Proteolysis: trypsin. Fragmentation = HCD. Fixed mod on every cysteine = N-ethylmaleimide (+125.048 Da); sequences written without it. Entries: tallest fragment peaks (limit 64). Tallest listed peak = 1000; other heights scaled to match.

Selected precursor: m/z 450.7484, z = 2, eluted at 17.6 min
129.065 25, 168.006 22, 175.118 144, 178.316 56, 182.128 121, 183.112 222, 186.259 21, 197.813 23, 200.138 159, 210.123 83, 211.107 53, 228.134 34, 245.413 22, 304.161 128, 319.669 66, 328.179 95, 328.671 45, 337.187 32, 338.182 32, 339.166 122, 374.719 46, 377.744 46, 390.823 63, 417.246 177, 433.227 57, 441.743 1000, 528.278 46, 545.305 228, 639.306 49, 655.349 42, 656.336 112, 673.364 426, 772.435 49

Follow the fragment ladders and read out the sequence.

The precursor sits at m/z 450.7484 with charge 2+, so the neutral mass is 899.482 Da.

y ions in order from the C-terminus, measured from water plus a proton (19.018):
y1 175.118: +156.100 = R
y2 304.161: +129.043 = E
y3 417.246: +113.085 = L/I
y4 545.305: +128.059 = Q
y5 673.364: +128.059 = Q
y6 772.435: +99.071 = V
Subtracting the last y ion from MH+: 128.05 = Q

The match is the peptide QVQQLER. Its calculated mass is 899.482 Da. The ladders do not distinguish L from I.

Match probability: 99%
Fragment annotation: 441.74 -> precursor-H2O 2+, 673.36 -> y5, 545.31 -> y4, 417.25 -> y3, 200.14 -> a2, 175.12 -> y1, 304.16 -> y2, 339.17 -> b3-NH3, 656.34 -> y5-NH3, 328.18 -> y5-H2O 2+, 210.12 -> b2-H2O, 211.11 -> b2-NH3, 772.44 -> y6, 528.28 -> y4-NH3, 328.67 -> y5-NH3 2+, 655.35 -> y5-H2O, 228.13 -> b2, 338.18 -> b3-H2O, 337.19 -> y5 2+